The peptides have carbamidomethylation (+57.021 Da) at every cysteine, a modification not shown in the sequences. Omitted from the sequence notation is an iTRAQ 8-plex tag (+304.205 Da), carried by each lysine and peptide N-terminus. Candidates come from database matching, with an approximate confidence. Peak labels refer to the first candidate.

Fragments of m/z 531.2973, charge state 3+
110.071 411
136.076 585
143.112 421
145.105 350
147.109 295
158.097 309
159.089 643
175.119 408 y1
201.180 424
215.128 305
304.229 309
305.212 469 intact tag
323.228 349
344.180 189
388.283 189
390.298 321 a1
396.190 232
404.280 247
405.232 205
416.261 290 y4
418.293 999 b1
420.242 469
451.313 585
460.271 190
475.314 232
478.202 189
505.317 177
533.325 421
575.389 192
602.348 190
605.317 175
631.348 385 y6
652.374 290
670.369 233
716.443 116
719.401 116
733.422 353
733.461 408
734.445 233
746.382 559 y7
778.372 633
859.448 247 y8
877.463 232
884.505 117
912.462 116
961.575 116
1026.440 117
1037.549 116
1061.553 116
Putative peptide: ILSDIDSQAGLR (50%); alternatively LLSDIDSQAGLR (50%)
Precursor neutral mass: 1590.870 Da

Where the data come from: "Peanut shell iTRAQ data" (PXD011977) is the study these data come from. Sample origin: Arachis hypogaea. Sample details: run type: fraction series; material: shell; extract: high-pH reversed-phase peptide fraction; itraq channels: mixed treatment conditions. The protease used was trypsin. The experiment used TripleTOF 5600 as its mass spectrometer.